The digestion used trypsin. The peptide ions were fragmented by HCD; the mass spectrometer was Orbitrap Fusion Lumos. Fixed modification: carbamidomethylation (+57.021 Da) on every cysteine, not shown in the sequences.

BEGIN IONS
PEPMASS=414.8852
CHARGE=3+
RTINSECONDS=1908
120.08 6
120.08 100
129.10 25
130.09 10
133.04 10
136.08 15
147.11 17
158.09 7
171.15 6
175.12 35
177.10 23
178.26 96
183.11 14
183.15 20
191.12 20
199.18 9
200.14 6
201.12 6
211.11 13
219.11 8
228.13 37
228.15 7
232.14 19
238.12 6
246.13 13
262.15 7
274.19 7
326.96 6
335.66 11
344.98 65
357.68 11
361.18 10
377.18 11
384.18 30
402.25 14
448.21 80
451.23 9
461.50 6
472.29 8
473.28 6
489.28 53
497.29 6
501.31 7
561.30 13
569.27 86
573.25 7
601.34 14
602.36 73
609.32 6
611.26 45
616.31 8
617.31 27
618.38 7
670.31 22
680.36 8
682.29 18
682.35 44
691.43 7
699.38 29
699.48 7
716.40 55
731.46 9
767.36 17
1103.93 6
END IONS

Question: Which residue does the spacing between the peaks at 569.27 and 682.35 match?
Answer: Taking the difference yields 113.08, in agreement with leucine or isoleucine (L/I), residue mass 113.08.

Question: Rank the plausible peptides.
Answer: ARPEDIISEGR, probability 99%

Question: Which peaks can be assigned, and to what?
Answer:
158.09  y1-17
175.12  y1
219.11  b4-17^2
228.15  b2
232.14  y2
361.18  y3
448.21  y4
561.30  y5
569.27  b5
682.35  b6

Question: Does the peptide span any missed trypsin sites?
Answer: No site was missed.